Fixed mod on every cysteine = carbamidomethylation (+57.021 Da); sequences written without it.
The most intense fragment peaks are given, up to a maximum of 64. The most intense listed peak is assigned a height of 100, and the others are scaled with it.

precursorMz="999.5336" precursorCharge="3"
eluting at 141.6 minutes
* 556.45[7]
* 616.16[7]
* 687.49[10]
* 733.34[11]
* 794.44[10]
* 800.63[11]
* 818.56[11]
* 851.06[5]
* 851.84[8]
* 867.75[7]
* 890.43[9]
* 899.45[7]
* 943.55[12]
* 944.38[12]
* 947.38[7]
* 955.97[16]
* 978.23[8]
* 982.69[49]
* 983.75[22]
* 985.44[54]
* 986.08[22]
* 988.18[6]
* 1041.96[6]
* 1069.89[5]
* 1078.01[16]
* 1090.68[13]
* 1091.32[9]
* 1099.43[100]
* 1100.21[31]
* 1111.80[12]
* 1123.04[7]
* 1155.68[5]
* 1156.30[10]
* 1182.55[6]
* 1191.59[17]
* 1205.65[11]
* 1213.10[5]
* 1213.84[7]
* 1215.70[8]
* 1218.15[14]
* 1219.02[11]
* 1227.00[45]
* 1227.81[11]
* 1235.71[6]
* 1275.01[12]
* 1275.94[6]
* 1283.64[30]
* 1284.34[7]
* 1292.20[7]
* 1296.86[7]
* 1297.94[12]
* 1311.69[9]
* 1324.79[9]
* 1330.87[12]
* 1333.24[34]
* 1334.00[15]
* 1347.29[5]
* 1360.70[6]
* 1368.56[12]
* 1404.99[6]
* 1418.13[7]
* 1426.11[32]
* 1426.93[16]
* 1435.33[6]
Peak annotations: 556.45 b(9)++; 687.49 y(7)+; 733.34 b(19)+++; 800.63 y(8)+; 851.06 y(16)++; 943.55 y(18)++; 955.97 b(16)++; 982.69 b(8)+; 983.75 b(8)+ M+1; 1099.43 b(19)++; 1111.80 b(9)+; 1155.68 b(20)++; 1191.59 b(21)++; 1227.00 b(22)++; 1296.86 b(11)+; 1368.56 b(25)++; 1426.11 b(26)++
First choice: [+43.0058]-TNRLIIIDEANPRCSIATDIAALVADK
Match probability: 0.35
Alternatives: [+43.0058]-TNRLIIIDEANPRCSIATDIAAIVADK - 0.35; anything else - 0.30
The I/L forms fit the peaks equally well.
Precursor neutral mass: 2995.579 Da

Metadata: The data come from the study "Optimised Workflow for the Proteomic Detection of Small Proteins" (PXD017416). The biological source of the sample is Bacillus subtilis subsp. subtilis str. 168. Experimental condition: strain: 168 trp+; material: cells; extract: Lys-C digest; method: LTQ Orbitrap Elite, CID. These are CID spectra. Fragment masses are of low resolution, good to about 0.5 m/z.